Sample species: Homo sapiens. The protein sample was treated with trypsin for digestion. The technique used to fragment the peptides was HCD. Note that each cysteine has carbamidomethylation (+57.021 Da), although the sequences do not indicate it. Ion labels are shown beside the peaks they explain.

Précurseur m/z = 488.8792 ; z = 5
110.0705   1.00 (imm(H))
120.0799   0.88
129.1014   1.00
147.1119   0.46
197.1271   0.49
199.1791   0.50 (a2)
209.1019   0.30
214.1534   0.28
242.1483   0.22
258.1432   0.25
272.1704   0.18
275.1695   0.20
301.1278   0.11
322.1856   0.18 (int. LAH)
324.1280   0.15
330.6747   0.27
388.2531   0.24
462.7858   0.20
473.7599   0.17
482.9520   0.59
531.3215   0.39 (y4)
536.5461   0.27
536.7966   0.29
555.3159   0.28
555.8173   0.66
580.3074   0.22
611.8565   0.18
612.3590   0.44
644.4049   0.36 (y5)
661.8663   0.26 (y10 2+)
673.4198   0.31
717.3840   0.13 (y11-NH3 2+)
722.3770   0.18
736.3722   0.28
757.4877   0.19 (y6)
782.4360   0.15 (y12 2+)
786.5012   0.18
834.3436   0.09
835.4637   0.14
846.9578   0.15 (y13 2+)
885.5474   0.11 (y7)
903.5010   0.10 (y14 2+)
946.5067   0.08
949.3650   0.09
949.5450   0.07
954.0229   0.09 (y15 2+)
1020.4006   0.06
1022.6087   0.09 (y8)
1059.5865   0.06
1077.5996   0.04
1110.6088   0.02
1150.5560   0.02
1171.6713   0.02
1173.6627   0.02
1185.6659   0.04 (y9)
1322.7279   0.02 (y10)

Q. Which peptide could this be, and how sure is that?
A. LLAHVTLELQHYHQLLEKVR
How sure: 0.99

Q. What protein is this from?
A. Methionine--tRNA ligase, cytoplasmic (MARS1, P56192), residues 681 to 700.

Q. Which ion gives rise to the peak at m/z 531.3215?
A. m/z 531.3215 is assigned as y4, that is, the last 4 residues (EKVR), charge 1+.